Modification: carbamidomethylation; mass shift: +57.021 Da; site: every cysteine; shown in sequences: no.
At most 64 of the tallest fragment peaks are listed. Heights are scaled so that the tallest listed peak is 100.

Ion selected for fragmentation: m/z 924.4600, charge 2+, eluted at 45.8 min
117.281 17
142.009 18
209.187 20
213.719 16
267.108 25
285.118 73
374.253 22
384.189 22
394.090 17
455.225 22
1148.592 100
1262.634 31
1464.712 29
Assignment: (+42.01)-NQVAMNPTNTVFDAKR
Assignment confidence: 0.40
Competing matches: none close
Measured neutral mass: 1846.905 Da
Fragment ions: 374.25 -> y3 | 1148.59 -> y10 | 1262.63 -> y11 | 1464.71 -> y13 | 285.12 -> b2 | 384.19 -> b3 | 455.23 -> b4 | 267.11 -> b2-H2O

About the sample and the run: Derived from Homo sapiens. Protein digestion was performed with trypsin. Spectrometer: Q Exactive HF.